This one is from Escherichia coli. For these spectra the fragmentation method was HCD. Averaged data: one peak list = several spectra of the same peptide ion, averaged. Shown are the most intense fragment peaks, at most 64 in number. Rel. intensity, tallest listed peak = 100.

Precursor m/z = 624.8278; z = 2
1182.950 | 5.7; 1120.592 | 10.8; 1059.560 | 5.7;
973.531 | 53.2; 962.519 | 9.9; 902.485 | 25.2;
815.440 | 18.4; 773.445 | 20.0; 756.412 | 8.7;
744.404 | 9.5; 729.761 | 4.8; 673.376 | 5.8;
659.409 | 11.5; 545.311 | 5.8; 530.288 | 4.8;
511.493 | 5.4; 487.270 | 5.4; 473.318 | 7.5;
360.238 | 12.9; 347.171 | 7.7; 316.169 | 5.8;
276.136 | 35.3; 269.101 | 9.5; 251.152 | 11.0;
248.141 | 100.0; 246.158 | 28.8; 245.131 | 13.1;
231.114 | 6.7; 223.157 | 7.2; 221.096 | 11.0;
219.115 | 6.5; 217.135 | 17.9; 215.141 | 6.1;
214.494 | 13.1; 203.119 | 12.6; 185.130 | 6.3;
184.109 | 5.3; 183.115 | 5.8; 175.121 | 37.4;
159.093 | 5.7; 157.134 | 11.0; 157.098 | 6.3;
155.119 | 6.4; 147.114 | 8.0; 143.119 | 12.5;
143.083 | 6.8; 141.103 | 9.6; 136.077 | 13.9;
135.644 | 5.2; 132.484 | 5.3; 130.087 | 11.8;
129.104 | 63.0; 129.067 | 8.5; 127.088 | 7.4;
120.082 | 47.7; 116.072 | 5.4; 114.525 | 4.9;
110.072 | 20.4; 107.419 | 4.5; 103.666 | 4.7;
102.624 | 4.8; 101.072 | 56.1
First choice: (cam)-AFAENWLGKR (0.99)
Calculated mass: 1247.6411 Da
Explained intensity: 51%
Order taken from the database: G8-K9
Interpreted peaks: a2 at 248.141 | a1 at 101.072 | y8 at 973.531 | F immonium at 120.082 | y1 at 175.121 | b2 at 276.136 | y7 at 902.485 | y6 at 773.445 | y3 at 360.238 | y5 at 659.409 | y9 at 1120.592 | y6-NH3 at 756.412 | b1 at 129.067 | b3 at 347.171 | y4 at 473.318 | internal-FA at 219.115 | W immonium at 159.093 | y8^2 at 487.270